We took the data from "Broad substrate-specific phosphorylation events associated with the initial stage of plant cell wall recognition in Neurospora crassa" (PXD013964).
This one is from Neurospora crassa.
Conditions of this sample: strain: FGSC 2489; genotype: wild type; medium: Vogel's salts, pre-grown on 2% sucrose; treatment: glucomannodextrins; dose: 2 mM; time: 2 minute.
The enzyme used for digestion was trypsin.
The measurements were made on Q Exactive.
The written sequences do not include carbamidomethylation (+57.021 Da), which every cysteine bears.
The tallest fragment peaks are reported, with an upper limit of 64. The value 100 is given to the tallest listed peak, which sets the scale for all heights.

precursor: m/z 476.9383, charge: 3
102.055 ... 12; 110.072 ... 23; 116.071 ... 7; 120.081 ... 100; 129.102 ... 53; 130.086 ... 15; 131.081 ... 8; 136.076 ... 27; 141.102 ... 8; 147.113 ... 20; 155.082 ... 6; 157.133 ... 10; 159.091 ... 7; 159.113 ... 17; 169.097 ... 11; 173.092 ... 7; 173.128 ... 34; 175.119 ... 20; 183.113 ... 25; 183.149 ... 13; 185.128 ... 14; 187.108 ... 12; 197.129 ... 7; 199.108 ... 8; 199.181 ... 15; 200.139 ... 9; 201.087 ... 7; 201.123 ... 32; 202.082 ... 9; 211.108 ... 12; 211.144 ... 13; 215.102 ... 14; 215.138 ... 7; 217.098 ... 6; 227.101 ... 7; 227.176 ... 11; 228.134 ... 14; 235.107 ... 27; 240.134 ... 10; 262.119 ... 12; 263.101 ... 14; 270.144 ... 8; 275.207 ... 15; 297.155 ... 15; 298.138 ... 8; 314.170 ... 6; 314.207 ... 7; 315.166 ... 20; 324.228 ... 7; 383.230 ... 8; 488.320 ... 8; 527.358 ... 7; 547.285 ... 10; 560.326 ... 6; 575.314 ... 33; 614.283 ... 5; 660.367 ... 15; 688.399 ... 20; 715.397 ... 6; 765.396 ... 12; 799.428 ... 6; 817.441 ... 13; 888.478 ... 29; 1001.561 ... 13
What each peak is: 147.11 = y1+ +K, 275.21 = y2+ +K, 575.31 = y5+ +GNE, 688.40 = y6+ +I, 817.44 = y7+ +E, 888.48 = y8+ +A, 1001.56 = y9+ +L, 228.13 = b2+ +LN, 315.17 = b3+ +S, 129.10 = y1-H2O+, 130.09 = y1-NH3+, 799.43 = y7-H2O+, 211.11 = b2-NH3+, 297.16 = b3-H2O+, 298.14 = b3-NH3+, 200.14 = a2+, 314.17 = int(LAE), 314.21 = int(SLL), 102.06 = imm(E)
Peptide: LNSLLAEIGNEKK (99%)
Mods: none
Calculated mass: 1427.7984 Da
Mass error: -3.7 ppm
Bond coverage: 9 of 12
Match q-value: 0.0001
Protein: Nucleolar protein 58 (nop-58, Q8X066)
Taxon: Neurospora crassa
Precursor neutral mass: 1427.793 Da
Residues whose order the peaks leave open: L1-N2, G9-E11